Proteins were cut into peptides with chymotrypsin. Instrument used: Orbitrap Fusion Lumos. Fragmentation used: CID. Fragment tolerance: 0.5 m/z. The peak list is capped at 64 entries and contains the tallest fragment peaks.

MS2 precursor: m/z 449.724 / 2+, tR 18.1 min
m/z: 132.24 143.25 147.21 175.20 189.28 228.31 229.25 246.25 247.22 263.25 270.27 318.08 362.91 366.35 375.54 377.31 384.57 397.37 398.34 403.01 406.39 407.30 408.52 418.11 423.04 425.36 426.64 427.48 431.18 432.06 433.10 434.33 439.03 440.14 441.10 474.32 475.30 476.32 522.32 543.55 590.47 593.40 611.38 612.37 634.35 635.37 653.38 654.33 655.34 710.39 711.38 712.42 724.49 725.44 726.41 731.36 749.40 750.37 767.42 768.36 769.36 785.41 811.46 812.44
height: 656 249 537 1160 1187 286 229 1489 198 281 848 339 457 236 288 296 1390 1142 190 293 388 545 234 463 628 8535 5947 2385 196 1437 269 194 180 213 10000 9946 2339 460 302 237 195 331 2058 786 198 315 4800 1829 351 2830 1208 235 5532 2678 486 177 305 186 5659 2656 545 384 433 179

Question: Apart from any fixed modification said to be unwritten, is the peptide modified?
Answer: None to report.

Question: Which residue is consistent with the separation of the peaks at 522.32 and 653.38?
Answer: Difference 131.06, in line with methionine (M) (residue mass 131.04).

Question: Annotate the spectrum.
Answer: 132.24 -> y1; 189.28 -> y2; 246.25 -> y3; 377.31 -> y4; 474.32 -> y5; 611.38 -> y6; 724.49 -> y7; 362.91 -> y7^2+; 811.46 -> y8; 406.39 -> y8^2+; 175.20 -> b2; 425.36 -> b4; 522.32 -> b5; 653.38 -> b6; 710.39 -> b7; 767.42 -> b8; 228.31 -> y3-18; 593.40 -> y6-18; 270.27 -> b3-18; 407.30 -> b4-18; 635.37 -> b6-18; 749.40 -> b8-18; 147.21 -> a2; 397.37 -> y8-18^2+ or a4; 441.10 -> precursor-18^2+; 475.30 -> y5 isotope; 612.37 -> y6 isotope; 654.33 -> b6 isotope; 711.38 -> b7 isotope; 725.44 -> y7 isotope; 768.36 -> b8 isotope; 812.44 -> y8 isotope

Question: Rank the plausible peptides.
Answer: SSLHPMGGL, probability 99%

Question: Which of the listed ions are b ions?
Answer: b2, b4, b5, b6, b7 and b8.

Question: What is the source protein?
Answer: CUGBP Elav-like family member 1 (CELF1, Q92879), residues 248 to 256.